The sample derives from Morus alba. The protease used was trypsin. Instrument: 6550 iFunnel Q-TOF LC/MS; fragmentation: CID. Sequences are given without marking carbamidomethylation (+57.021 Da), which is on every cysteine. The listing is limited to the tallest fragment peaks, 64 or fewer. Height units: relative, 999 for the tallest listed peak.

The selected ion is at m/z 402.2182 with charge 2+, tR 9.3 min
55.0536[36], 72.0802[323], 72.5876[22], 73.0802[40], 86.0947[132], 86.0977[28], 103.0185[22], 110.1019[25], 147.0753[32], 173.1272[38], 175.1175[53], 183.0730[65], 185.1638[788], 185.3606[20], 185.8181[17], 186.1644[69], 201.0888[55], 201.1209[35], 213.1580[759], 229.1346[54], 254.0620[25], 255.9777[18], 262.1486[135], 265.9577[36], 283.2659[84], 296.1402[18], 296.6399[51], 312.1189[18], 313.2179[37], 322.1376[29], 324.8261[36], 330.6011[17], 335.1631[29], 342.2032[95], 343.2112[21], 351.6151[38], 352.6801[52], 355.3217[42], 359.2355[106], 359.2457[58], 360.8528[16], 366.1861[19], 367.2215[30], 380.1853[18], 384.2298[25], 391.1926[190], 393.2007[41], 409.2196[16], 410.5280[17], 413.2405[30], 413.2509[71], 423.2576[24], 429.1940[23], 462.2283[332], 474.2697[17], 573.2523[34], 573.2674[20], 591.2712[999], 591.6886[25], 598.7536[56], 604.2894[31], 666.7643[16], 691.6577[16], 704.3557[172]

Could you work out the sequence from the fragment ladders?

Precursor neutral mass is 802.422 Da (m/z 402.2182, charge state 2+).

For the y series, read from the C-terminus and start from water plus a proton (19.018):
y1 175.1175: +156.0997 = R
y2 262.1486: +87.0311 = S
y3 391.1926: +129.0440 = E
y4 462.2283: +71.0357 = A
y5 591.2712: +129.0429 = E
y6 704.3557: +113.0845 = L/I
Step from the last y ion to MH+: 99.07 = V

In the b series, reading runs from the N-terminus and begins at a proton (1.007):
b2 213.1580: +212.1507 = perhaps L/I + V (order unknown)
b3 342.2032: +129.0452 = E
b4 413.2405: +71.0373 = A
Final b -> MH+ less water: 372.18 = perhaps W + W

VLEAESR is the matched peptide, and its calculated mass is 802.418 Da. The mass differences alone cannot distinguish L from I.

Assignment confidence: 99%
Peak assignments: 72.0802 [V immonium], 86.0977 [L/I immonium], 175.1175 [y1], 185.1638 [a2], 213.1580 [b2], 262.1486 [y2], 296.1402 [y5 2+], 342.2032 [b3], 352.6801 [y6 2+], 391.1926 [y3], 413.2405 [b4], 462.2283 [y4], 573.2674 [y5-H2O], 591.2712 [y5], 704.3557 [y6]